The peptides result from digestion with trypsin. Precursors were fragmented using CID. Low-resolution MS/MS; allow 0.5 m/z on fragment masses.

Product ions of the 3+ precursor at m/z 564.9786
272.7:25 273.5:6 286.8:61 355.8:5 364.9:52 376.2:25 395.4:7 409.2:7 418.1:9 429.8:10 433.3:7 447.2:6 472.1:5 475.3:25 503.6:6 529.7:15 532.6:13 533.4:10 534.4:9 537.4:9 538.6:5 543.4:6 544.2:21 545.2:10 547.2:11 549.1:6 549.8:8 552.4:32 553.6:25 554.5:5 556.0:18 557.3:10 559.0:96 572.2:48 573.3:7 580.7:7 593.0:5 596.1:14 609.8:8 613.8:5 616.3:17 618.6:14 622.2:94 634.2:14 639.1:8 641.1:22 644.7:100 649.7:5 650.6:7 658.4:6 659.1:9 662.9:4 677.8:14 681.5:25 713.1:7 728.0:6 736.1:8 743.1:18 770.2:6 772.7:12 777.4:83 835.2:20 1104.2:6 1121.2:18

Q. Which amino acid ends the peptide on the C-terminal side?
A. K, lysine.

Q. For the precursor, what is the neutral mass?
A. Evaluating 3 × (m/z − 1.00728) gives 1691.914 Da.

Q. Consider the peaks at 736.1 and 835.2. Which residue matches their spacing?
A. Gap of 99.1 observed, consistent with residue mass 99.1 for valine (V).

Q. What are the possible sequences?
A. [+229.1629]-EEFTVNGDPVK[+229.1629], 99%

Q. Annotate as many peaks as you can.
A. y1 (376.2) | y3 (572.2) | y3++ (286.8) | y6++ (429.8) | y8++ (529.7) | b4 (736.1) | b5 (835.2) | b5++ (418.1) | b7++ (503.6) | b9++ (609.8) | b5-H2O++ (409.2) | b8-H2O++ (552.4) | y2 or b6++ (475.3) | p-H2O+++ (559.0) | y3 isotope (573.3)